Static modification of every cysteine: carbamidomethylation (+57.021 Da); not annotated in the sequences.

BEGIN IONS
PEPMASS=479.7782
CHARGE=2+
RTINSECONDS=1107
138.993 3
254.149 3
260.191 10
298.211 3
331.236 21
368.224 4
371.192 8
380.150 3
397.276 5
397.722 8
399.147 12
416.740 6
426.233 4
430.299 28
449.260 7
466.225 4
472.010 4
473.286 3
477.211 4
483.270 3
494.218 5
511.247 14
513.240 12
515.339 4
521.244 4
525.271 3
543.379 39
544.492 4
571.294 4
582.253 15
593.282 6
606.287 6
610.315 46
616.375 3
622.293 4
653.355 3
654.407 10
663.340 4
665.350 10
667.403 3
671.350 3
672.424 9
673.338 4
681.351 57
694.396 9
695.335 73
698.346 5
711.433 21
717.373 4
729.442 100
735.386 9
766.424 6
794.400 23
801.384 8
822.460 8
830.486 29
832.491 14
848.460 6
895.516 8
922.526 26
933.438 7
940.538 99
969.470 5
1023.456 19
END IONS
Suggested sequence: QTGELVALK (confidence 99%)
PTMs: none
Formula: C42H75N11O14
Calculated monoisotopic mass: 957.5495 Da
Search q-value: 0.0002
Protein match: Negative regulator of the PHO system (PDIGIT_LOCUS10872, A0A9W4UN80)
Location: 31-39
Precursor neutral mass: 957.542 Da
Order taken from the database: L8-K9
Fragment annotation: y7 (729.442); b7-H2O (681.351); b6-H2O (610.315); y5 (543.379); y8 (830.486); y4 (430.299); y7-H2O (711.433); y3 (331.236); b5-H2O (511.247); b4-NH3 (399.147); y6-H2O (654.407); y2 (260.191); y6 (672.424); internal-LVAL (397.276)

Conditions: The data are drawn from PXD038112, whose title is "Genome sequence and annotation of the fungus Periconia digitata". Taxon: Periconia digitata. Recorded for this sample: strain: Y3 (CNCM I-4278); material: mycelium. Digestion was done with trypsin. Run on timsTOF Pro.